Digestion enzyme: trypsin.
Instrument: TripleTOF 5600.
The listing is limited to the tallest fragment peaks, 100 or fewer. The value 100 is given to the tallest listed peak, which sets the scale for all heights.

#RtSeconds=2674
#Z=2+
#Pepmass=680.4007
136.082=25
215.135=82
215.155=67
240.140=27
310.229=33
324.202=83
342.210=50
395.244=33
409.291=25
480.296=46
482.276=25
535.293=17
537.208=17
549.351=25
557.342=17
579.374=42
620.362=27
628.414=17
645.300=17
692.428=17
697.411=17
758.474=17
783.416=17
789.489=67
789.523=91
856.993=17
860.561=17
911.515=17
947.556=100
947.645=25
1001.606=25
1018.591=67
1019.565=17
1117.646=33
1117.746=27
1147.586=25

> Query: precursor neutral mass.
(m/z − 1.00728) × 2 = 1358.787 Da.

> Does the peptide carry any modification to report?
No, none.

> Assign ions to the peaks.
* 215.135 = a2
* 324.202 = b3-H2O
* 342.210 = b3
* 395.244 = y7++
* 480.296 = y4
* 482.276 = b5-H2O
* 692.428 = y6
* 789.489 = y7
* 947.556 = y9
* 1001.606 = y10-NH3
* 1018.591 = y10
* 1117.646 = y11

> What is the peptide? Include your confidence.
EIVASAPLVVFSK - very strong

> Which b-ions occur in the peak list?
b3.